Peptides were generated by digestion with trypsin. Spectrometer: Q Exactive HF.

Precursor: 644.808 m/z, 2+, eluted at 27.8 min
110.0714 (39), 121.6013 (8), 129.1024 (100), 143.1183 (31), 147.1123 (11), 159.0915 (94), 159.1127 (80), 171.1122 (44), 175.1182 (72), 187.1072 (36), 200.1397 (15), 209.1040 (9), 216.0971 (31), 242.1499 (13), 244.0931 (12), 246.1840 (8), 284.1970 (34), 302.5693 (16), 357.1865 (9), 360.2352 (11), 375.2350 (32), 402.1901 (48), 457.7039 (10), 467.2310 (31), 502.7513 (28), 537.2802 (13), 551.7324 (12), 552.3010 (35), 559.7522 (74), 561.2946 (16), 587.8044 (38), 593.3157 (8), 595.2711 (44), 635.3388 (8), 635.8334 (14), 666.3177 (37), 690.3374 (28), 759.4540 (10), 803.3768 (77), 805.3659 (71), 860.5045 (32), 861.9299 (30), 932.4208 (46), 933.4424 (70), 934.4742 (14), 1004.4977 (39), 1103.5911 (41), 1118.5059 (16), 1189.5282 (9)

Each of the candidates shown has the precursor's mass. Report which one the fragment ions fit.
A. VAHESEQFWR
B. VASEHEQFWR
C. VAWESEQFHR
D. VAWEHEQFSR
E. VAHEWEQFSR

Answer D: VAWEHEQFSR.

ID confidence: very strong, 99%
Annotated peaks:
110.0714 imm(H)
143.1183 a2
159.0915 imm(W)
171.1122 b2
175.1182 y1
357.1865 b3
402.1901 y6^2
457.7039 y7-18^2
537.2802 y4
559.7522 y8^2
595.2711 y9^2
666.3177 y5
803.3768 y6
932.4208 y7
1118.5059 y8
1189.5282 y9